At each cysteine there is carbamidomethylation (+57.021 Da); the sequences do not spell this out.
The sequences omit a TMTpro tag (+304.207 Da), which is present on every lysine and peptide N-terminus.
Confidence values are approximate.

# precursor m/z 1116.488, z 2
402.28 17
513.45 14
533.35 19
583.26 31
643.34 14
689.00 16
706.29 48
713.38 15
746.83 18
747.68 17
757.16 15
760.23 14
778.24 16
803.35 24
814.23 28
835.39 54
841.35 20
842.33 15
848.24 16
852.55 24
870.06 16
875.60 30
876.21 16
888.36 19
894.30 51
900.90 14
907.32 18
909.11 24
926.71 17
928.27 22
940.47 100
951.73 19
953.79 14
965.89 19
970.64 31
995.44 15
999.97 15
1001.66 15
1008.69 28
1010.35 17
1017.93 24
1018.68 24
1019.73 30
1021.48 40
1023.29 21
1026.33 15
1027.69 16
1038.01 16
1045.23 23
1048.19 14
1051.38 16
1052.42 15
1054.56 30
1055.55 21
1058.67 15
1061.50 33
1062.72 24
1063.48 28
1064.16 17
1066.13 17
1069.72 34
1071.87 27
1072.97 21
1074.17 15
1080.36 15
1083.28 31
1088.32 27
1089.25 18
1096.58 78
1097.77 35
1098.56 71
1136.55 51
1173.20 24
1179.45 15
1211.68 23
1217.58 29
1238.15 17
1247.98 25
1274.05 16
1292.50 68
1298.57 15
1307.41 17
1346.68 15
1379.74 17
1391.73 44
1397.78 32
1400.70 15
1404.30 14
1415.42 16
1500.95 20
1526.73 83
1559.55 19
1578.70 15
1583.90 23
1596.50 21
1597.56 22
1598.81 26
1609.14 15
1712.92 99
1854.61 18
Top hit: DYEEVGVDSVEGEGEEEG, probability 0.99
Precursor neutral mass: 2230.961 Da; Specificity: one end was not made by the enzyme; Order taken from the database: D1-Y2, G6-V7, G14-G18
Peak assignments: 583.26 (b2), 706.29 (y7), 835.39 (y8), 841.35 (b4), 940.47 (b5), 1021.48 (y10), 1096.58 (b7), 1097.77 (b7 M+1), 1136.55 (y11), 1211.68 (b8), 1217.58 (y12-H2O), 1292.50 (y13), 1298.57 (b9), 1379.74 (b10-H2O), 1391.73 (y14), 1397.78 (b10), 1526.73 (b11), 1583.90 (b12), 1712.92 (b13)

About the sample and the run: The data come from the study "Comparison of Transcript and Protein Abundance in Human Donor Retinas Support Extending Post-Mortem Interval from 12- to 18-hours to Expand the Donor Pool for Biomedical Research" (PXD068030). The origin of the sample is Homo sapiens. Experimental condition: material: retina (macular punch inferior to fovea); mixed in multiplex: post-mortem interval 12 h and 18 h, 7 donors; fraction: high pH fraction 17% acetonitrile. Proteins were digested with trypsin. Spectra were acquired by CID fragmentation; the instrument was Orbitrap Eclipse. The fragment scans are low resolution (about ±0.5 m/z).